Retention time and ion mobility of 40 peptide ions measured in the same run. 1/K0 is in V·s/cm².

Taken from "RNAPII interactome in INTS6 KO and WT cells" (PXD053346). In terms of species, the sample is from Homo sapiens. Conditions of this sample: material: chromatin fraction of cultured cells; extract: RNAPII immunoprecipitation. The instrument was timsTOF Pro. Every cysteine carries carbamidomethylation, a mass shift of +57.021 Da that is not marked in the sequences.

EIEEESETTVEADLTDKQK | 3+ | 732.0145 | 20.7 min | 0.964
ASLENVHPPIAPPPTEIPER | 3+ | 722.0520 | 26.2 min | 0.890
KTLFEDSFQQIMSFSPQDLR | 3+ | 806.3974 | 42.5 min | 0.924
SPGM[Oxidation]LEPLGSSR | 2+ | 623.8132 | 17.0 min | 0.877
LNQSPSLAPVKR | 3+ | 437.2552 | 12.7 min | 0.766
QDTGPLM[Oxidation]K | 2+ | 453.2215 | 8.6 min | 0.782
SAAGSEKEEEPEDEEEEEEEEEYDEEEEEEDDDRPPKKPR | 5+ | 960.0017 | 14.8 min | 1.005
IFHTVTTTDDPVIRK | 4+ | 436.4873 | 16.1 min | 0.753
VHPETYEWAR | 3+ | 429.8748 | 15.7 min | 0.715
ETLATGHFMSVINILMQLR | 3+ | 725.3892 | 42.8 min | 0.982
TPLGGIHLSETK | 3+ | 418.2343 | 18.5 min | 0.752
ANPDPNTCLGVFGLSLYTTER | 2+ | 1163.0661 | 40.4 min | 1.189
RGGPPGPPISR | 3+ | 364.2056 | 10.6 min | 0.670
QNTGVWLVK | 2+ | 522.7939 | 23.8 min | 0.839
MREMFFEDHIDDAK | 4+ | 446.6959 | 22.3 min | 0.768
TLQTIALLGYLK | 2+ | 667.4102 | 41.0 min | 1.012
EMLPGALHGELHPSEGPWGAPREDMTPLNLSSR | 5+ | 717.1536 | 30.4 min | 0.975
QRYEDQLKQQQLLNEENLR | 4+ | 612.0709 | 20.2 min | 0.858
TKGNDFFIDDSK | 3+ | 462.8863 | 18.8 min | 0.722
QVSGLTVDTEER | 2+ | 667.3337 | 16.3 min | 0.931
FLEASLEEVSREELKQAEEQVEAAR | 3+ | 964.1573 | 37.5 min | 1.053
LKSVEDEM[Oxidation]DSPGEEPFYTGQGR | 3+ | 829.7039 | 19.4 min | 0.885
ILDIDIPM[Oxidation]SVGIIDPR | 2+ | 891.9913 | 40.6 min | 1.121
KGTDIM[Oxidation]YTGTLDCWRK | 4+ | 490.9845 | 20.0 min | 0.769
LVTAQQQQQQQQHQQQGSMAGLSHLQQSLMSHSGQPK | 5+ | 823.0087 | 23.7 min | 1.007
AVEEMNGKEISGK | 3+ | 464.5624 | 10.2 min | 0.745
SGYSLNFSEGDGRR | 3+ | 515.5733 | 18.4 min | 0.801
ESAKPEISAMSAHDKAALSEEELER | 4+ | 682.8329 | 18.7 min | 0.931
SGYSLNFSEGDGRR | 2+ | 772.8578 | 18.5 min | 1.012
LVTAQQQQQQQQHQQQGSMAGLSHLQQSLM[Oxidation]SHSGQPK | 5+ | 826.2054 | 20.7 min | 1.003
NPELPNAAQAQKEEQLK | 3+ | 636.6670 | 16.4 min | 0.903
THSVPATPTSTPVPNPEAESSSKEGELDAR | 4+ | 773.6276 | 17.5 min | 0.967
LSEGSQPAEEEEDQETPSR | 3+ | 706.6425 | 11.8 min | 0.846
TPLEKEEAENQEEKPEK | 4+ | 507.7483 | 8.6 min | 0.800
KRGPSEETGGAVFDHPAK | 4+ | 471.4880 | 9.2 min | 0.769
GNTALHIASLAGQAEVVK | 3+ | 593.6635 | 25.1 min | 0.882
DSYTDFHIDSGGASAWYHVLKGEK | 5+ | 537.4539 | 31.1 min | 0.829
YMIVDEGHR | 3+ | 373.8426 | 14.0 min | 0.705
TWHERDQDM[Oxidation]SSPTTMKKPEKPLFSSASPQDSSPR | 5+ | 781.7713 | 14.0 min | 0.960
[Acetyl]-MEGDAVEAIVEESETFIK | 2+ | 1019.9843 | 43.0 min | 1.248